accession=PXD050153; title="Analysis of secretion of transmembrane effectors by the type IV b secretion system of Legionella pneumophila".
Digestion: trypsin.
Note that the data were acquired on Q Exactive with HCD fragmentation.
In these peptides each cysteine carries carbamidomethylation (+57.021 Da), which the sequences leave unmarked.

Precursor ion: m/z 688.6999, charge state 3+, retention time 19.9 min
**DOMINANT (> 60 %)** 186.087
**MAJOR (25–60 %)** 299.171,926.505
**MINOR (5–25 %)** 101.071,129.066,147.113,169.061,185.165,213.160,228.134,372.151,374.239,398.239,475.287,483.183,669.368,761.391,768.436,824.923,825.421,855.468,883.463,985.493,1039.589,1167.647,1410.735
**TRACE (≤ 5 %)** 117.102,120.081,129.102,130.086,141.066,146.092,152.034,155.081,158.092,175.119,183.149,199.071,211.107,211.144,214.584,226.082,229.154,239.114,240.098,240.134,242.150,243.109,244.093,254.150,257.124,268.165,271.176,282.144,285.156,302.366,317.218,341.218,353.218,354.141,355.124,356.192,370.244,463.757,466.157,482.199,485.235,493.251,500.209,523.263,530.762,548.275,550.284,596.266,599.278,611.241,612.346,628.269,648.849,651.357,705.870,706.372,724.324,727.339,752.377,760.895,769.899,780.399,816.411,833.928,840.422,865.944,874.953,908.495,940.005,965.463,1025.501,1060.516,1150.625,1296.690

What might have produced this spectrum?
GQIVQQNEQIASVGHTGGIK
Chance of being right: 99%

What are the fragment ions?
y1 +K 147.113, y3 +GI 317.218, y4 +G 374.239, y5 +T 475.287, y6 +H 612.346, y7 +G 669.368, y8 +V 768.436, y9 +S 855.468, y10 +A 926.505, y10^2 463.757, y11 +I 1039.589, y12 +Q 1167.647, y13 +E 1296.690, y13^2 648.849, y14 +N 1410.735, y14^2 705.870, y15^2 +Q 769.899, y16^2 +Q 833.928, y17^2 +V 883.463, y18^2 +I 940.005, b2 +GQ 186.087, b3 +I 299.171, b4 +V 398.239, b9 1025.501, y1-18 129.102, y1-17 130.086, y7-18 651.357, y10-18 908.495, y12-17 1150.625, y15-18^2 760.895, y15-17^2 761.391, y16-18^2 824.923, y16-17^2 825.421, y17-17^2 874.953, b2-17 169.061, b3-17 282.144, a2 158.092, a3 271.176, a4 370.244, int IV-28 185.165, int IV 213.160, int NE-18 226.082, int VQ 228.134, int HT 239.114, int QI 242.150, int QN 243.109, int NE 244.093, int QQ 257.124, int QIV 341.218, int QNE-18 354.141, int VQQ 356.192, int QNE 372.151, int NEQI 485.235, int QQNE 500.209, immonium Q 101.071, y14^2+i 706.372